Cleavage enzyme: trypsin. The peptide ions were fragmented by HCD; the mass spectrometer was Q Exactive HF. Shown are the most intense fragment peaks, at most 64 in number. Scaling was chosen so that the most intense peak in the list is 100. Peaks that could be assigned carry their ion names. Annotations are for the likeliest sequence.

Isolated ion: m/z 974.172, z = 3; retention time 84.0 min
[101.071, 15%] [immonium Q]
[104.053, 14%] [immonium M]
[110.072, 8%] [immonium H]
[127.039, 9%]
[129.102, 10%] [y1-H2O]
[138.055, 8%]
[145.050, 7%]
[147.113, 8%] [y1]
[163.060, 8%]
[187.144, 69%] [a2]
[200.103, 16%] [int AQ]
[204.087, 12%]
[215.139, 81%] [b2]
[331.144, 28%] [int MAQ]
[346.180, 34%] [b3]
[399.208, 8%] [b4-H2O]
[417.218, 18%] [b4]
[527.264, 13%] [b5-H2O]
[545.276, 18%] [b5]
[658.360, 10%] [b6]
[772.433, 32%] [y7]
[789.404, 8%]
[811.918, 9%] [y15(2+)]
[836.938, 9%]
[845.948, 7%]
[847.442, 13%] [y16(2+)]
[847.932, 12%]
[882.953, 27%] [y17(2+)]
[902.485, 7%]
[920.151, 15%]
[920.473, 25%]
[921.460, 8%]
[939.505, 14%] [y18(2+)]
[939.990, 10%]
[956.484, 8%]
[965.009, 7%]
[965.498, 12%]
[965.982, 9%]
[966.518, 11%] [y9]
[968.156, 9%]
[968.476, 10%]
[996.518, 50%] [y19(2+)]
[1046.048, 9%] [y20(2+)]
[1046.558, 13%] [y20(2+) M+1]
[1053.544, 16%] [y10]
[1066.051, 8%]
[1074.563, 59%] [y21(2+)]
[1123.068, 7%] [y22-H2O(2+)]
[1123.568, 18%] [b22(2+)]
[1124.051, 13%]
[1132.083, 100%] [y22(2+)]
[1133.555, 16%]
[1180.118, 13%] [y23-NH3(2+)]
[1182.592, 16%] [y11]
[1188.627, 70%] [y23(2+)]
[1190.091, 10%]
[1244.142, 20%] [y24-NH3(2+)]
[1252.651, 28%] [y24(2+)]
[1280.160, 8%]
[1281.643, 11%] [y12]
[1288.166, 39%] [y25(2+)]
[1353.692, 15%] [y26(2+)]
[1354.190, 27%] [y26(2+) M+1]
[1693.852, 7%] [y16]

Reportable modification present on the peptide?
None.

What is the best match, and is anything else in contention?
{"TLMAQIDGVNLAANNLVESGHPRSGEVK": "confident"}

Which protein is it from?
Spectrin beta chain, erythrocytic (Sptb, P15508), residues 891 to 918.

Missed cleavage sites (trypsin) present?
Total missed: 1 (after R23).

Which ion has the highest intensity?
m/z 1132.083: y22(2+), the last 22 residues (DGVNLAANNLVESGHPRSGEVK), charge 2+.

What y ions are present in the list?
y1, y7, y9, y10, y11, y12, y15, y16, y17, y18, y19, y20, y21, y22, y23, y24, y25 and y26.